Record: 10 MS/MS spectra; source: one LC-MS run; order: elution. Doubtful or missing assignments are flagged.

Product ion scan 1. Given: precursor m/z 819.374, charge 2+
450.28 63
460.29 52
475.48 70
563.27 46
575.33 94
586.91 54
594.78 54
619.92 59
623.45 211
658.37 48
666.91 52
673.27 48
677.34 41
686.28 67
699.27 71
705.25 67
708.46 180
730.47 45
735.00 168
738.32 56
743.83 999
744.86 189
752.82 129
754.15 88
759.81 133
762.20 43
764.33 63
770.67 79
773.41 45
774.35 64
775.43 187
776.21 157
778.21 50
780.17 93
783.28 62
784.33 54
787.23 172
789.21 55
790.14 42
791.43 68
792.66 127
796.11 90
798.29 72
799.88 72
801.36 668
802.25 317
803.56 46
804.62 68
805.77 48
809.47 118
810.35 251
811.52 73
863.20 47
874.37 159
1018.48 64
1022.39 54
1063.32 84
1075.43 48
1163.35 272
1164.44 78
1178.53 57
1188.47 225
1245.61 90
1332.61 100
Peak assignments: [(450.28, "y5"), (460.29, "b2"), (563.27, "y6"), (575.33, "b3"), (677.34, "y8"), (764.33, "y9"), (810.35, "p-H2O^2+"), (874.37, "b6"), (1018.48, "b8"), (1063.32, "y12"), (1075.43, "b9"), (1178.53, "y13"), (1188.47, "b10"), (1245.61, "b11"), (1332.61, "b12")]
Sequence: [TMT6plex]-TEDPSDSGGLGSTAD - 99%
PTMs: a TMT 6/10/11-plex tag on the N-terminus
Elemental formula: C62[13C]4H105N16[15N]O31
Share of listed intensity explained: 19%
Source protein: Golgin subfamily A member 3 (Golga3, P55937)

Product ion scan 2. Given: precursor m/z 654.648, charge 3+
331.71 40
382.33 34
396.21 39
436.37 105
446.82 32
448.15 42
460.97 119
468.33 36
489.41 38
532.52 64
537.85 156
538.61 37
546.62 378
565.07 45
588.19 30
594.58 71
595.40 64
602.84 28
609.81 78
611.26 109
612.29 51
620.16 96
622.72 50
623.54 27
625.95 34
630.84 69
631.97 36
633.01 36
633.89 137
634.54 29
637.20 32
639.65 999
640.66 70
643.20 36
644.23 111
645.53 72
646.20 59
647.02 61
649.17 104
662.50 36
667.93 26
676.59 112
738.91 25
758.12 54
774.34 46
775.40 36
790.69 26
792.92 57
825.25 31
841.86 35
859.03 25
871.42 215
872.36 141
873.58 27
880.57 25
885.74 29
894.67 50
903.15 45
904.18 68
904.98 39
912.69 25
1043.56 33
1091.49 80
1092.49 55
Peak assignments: [(436.37, "y7^2+"), (448.15, "y4"), (460.97, "b5^2+"), (546.62, "b7^2+"), (611.26, "y5"), (612.29, "y5 iso1"), (644.23, "b3-H2O"), (662.50, "b3"), (676.59, "b9^2+"), (871.42, "y7"), (872.36, "y7 iso1"), (1091.49, "b7"), (1092.49, "b7 iso1")]
Sequence: [TMT6plex]-RFEEEGNPYYS[Formyl]SAR - 45% or [TMT6plex]-RFEEEGNPYYSS[Formyl]AR - 45%
Localization is not certain.
Source protein: Methylcrotonoyl-CoA carboxylase beta chain, mitochondrial (Mccc2, Q3ULD5)

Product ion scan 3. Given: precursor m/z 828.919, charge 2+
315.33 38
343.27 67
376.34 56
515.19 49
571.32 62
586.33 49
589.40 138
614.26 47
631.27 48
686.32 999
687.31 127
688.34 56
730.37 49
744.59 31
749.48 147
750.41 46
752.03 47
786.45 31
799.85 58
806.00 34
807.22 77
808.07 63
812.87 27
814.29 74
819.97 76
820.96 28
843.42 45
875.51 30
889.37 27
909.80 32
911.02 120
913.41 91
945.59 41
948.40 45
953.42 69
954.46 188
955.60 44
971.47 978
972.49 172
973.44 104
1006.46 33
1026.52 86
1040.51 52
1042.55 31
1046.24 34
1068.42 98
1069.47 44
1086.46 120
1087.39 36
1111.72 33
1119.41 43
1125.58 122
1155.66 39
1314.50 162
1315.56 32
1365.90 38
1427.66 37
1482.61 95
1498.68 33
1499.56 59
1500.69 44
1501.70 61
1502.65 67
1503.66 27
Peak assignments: [(315.33, "a1"), (343.27, "b1"), (515.19, "y3-NH3"), (571.32, "b2"), (614.26, "y4-NH3"), (631.27, "y4"), (686.32, "b3"), (687.31, "b3 iso1"), (786.45, "a4"), (814.29, "b4"), (819.97, "p-H2O^2+"), (843.42, "y6"), (913.41, "b5"), (953.42, "y7-H2O"), (954.46, "y7-NH3"), (955.60, "y7-NH3 iso1"), (971.47, "y7"), (972.49, "y7 iso1"), (1026.52, "b6"), (1068.42, "y8-H2O"), (1086.46, "y8"), (1087.39, "y8 iso1"), (1125.58, "b7"), (1314.50, "y9"), (1315.56, "y9 iso1"), (1482.61, "b9")]
Sequence: [TMT6plex]-IC[Nethylmaleimide]N[Deamidated]QVLVC[Nethylmaleimide]ER - 99%
PTMs: a TMT 6/10/11-plex tag on the N-terminus, N-ethylmaleimide on C2, deamidation on N3 and N-ethylmaleimide on C8
Elemental formula: C68[13C]4H118N17[15N]O22S2
Share of listed intensity explained: 67%
Source protein: Succinate--CoA ligase [ADP-forming] subunit beta, mitochondrial (Sucla2, Q9Z2I9)

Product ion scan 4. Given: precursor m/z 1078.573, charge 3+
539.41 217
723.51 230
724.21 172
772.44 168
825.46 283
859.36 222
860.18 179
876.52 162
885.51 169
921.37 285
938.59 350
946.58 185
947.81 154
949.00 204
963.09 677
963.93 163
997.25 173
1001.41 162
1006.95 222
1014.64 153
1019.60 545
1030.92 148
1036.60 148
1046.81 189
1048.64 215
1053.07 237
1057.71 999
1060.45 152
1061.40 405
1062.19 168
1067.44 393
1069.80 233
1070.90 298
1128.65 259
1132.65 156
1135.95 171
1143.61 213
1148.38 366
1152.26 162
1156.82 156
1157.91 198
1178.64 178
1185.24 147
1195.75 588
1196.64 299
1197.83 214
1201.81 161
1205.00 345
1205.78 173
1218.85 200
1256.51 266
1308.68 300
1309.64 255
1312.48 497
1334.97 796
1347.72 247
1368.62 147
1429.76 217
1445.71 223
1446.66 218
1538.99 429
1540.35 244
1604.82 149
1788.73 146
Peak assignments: [(539.41, "y2"), (723.51, "y10^2+ or b11^2+"), (772.44, "b5"), (825.46, "y5"), (859.36, "y13^2+ or b14^2+"), (938.59, "y6"), (963.09, "b16^2+"), (1019.60, "b17^2+"), (1053.07, "y17^2+"), (1067.44, "y7"), (1128.65, "b8"), (1148.38, "b19^2+"), (1178.64, "y8-NH3"), (1195.75, "y8"), (1196.64, "y8 iso1"), (1205.00, "b20^2+"), (1308.68, "y9"), (1309.64, "y9 iso1"), (1312.48, "b22^2+"), (1347.72, "b23^2+"), (1445.71, "b11 or y10")]
Sequence: [TMT6plex]-ASQQQLQDTESALSAHLQELTNAYK[TMT6plex] via the M+1 peak - 98%
PTMs: a TMT 6/10/11-plex tag on the N-terminus and a TMT 6/10/11-plex tag on K25
Elemental formula: C133[13C]8H228N36[15N]2O48
Share of listed intensity explained: 41%
Source protein: Nesprin-2 (Syne2, Q6ZWQ0)

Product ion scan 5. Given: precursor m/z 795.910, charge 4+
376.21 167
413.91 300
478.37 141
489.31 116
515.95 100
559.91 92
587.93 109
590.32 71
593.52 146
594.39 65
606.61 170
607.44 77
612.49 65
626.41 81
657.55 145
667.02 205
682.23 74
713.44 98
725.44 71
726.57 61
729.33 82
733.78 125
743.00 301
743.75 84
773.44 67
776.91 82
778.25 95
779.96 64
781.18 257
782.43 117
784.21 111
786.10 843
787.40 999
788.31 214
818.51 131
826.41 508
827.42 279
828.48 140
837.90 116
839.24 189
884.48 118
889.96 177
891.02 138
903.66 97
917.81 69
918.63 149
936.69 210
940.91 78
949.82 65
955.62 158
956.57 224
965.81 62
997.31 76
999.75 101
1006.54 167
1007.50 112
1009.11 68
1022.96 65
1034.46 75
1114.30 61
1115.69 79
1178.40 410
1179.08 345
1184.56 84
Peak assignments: [(413.91, "y8^2+"), (478.37, "y9^2+"), (729.33, "y7"), (826.41, "y8"), (827.42, "y8 iso1"), (837.90, "b13^2+"), (955.62, "y9"), (1114.30, "y19^2+"), (1115.69, "b8")]
Sequence: [TMT6plex]-ARHGGEDYVFSLLTGYC[Nethylmaleimide]EPPTGVSLR via the M+2 peak - 30%

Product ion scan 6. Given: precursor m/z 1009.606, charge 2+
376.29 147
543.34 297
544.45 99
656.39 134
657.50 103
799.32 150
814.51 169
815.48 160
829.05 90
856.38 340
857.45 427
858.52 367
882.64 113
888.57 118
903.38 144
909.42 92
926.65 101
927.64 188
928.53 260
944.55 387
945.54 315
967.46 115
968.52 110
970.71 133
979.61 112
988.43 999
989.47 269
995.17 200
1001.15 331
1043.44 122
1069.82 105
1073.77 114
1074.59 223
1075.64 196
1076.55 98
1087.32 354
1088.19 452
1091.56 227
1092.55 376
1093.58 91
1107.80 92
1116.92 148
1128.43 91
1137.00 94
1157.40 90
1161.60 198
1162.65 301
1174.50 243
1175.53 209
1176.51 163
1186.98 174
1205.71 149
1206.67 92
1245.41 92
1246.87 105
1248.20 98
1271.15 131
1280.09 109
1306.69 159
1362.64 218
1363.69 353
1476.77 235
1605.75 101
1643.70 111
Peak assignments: [(376.29, "y1"), (543.34, "b3 or y3-NH3"), (656.39, "b4"), (814.51, "b6"), (857.45, "y6"), (909.42, "b7-H2O"), (927.64, "b7"), (944.55, "y7"), (1074.59, "b8"), (1091.56, "y8"), (1161.60, "b9"), (1362.64, "y11")]
Sequence: [TMT6plex]-ALQ[Deamidated]LGTLFSPAEALK[TMT6plex] - 95%
PTMs: a TMT 6/10/11-plex tag on the N-terminus, deamidation on Q3 and a TMT 6/10/11-plex tag on K15
Elemental formula: C88[13C]8H158N18[15N]2O26
Share of listed intensity explained: 22%
Source protein: Enoyl-CoA delta isomerase 1, mitochondrial (Eci1, P42125)

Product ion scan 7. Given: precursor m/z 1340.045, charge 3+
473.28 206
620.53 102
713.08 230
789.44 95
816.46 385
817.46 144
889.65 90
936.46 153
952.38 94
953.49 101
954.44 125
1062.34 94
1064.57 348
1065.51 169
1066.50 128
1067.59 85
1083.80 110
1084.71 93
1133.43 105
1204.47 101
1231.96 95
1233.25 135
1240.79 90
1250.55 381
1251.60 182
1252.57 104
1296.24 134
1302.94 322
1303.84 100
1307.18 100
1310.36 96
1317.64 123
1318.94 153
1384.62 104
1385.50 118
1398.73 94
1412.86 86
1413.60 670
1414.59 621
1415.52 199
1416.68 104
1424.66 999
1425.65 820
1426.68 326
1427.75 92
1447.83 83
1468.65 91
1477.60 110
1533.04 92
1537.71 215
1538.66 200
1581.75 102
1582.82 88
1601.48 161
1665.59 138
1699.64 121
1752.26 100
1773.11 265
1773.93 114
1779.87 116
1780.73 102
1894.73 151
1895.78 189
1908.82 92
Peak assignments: [(473.28, "y2"), (713.08, "y11^2+"), (789.44, "b5"), (816.46, "y5"), (817.46, "y5 iso1"), (936.46, "b6"), (953.49, "y6"), (954.44, "y16^2+"), (1062.34, "y18^2+"), (1064.57, "b7"), (1240.79, "b21^2+"), (1250.55, "b9"), (1251.60, "b9 iso1"), (1302.94, "y23^2+"), (1384.62, "y24^2+"), (1413.60, "b10"), (1414.59, "b10 iso1"), (1424.66, "y11"), (1425.65, "y11 iso1"), (1477.60, "y26^2+"), (1537.71, "y12"), (1538.66, "y12 iso1"), (1581.75, "b12"), (1582.82, "b12 iso1"), (1601.48, "b28^2+"), (1665.59, "y29^2+"), (1699.64, "b30^2+"), (1773.11, "b31^2+"), (1779.87, "y14"), (1780.73, "y14 iso1")]
Sequence: [TMT6plex]-VMEVTFQGEYPATLVSQGAEIIPSGTEHPVFPK[TMT6plex] via the M+1 peak - 65% or [TMT6plex]-VMEVTFQGEYPATLVSQ[Deamidated]GAEIIPSGTEHPVFPK[TMT6plex] - 10% or [TMT6plex]-VMEVTFQ[Deamidated]GEYPATLVSQGAEIIPSGTEHPVFPK[TMT6plex] - 10%
Source protein: FMR1-interacting protein NUFIP2 (Nufip2, Q5F2E7)

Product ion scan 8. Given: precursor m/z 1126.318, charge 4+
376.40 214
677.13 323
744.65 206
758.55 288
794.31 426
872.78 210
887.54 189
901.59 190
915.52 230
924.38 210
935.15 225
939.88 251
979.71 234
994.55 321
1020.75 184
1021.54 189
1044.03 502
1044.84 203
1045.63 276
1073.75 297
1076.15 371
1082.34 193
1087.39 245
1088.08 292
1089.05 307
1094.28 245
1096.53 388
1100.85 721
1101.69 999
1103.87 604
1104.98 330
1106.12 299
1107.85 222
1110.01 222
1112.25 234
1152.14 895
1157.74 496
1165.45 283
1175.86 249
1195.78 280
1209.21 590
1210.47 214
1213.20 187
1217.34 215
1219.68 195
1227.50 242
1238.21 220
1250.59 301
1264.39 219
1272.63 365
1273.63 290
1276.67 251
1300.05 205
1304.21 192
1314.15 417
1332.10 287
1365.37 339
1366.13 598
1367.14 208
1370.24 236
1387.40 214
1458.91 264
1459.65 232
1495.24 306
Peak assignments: [(376.40, "y1"), (677.13, "b10^2+"), (758.55, "b11^2+"), (794.31, "b12^2+"), (915.52, "b14^2+"), (979.71, "b15^2+"), (1044.03, "b16^2+"), (1094.28, "y27^3+"), (1100.85, "y17^2+"), (1272.63, "y21^2+"), (1304.21, "b22-H2O^2+"), (1365.37, "y23^2+")]
Sequence: [TMT6plex]-VNPSQTHNNMYAWGQESGAPILTDDVSLQVFMDHLK[TMT6plex] via the M+1 peak - 45% or [TMT6plex]-VN[Deamidated]PSQTHNNMYAWGQESGAPILTDDVSLQVFMDHLK[TMT6plex] - 5%

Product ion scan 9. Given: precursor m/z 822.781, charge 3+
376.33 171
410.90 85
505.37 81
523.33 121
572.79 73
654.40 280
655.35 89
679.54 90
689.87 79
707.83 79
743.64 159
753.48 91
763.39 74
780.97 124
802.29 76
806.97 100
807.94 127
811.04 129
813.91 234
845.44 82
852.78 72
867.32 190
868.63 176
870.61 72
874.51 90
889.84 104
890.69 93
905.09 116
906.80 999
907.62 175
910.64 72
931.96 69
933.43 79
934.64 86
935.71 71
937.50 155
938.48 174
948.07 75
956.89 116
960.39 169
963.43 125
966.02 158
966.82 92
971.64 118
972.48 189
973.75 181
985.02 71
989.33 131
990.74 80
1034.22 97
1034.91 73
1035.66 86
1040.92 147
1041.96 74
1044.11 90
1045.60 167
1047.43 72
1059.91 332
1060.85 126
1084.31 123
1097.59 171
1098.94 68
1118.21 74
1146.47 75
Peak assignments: [(376.33, "y1"), (505.37, "y2-H2O"), (523.33, "y2"), (654.40, "y3"), (655.35, "y3 iso1"), (743.64, "b12^2+"), (753.48, "y4 or y11^2+"), (811.04, "y12^2+"), (845.44, "b6"), (867.32, "y5"), (906.80, "b15^2+"), (960.39, "b7"), (1045.60, "b17^2+"), (1059.91, "y17-H2O^2+")]
Sequence: [TMT6plex]-VTMVNADPLGEEINVMFK[TMT6plex] via the M+1 peak - 90%
PTMs: a TMT 6/10/11-plex tag on the N-terminus and a TMT 6/10/11-plex tag on K18
Elemental formula: C104[13C]8H183N23[15N]2O32S2
Share of listed intensity explained: 36%
Source protein: Phosphatidylinositol 4-phosphate 3-kinase C2 domain-containing subunit alpha (Pik3c2a, Q61194)

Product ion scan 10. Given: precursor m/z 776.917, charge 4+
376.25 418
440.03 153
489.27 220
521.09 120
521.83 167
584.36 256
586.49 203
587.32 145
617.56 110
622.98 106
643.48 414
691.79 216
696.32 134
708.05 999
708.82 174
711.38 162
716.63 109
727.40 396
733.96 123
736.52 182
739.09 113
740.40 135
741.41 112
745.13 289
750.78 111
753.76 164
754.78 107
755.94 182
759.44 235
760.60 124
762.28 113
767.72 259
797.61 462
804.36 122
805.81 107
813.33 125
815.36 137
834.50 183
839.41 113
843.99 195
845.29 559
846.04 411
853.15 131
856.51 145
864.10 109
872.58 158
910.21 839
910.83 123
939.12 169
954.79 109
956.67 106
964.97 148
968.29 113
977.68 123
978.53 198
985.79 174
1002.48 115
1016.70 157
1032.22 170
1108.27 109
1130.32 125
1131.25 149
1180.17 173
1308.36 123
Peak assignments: [(376.25, "y1"), (489.27, "y2"), (643.48, "b9^2+"), (708.05, "b10^2+"), (727.40, "y4-H2O"), (740.40, "y9^2+"), (845.29, "y11^2+"), (910.21, "y12^2+"), (1016.70, "b15^2+"), (1032.22, "y14^2+"), (1180.17, "b17^2+"), (1308.36, "b19^2+")]
Sequence: [TMT6plex]-HGLEVIYMIEPIDEYC[Nethylmaleimide]VQQLK[TMT6plex] via the M+1 peak - 99%
PTMs: a TMT 6/10/11-plex tag on the N-terminus, N-ethylmaleimide on C16 and a TMT 6/10/11-plex tag on K21
Elemental formula: C136[13C]8H225N29[15N]2O40S2
Share of listed intensity explained: 36%
Source protein: Heat shock protein HSP 90-alpha (Hsp90aa1, P07901)

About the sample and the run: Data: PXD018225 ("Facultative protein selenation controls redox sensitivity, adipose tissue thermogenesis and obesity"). This one is from Mus musculus. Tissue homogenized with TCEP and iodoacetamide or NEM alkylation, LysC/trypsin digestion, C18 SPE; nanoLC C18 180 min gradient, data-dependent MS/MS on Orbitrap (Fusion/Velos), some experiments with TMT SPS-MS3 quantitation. The proteins underwent trypsin digestion. MS/MS on LTQ Orbitrap Velos, fragmentation by CID. Fragment tolerance: 0.5 m/z.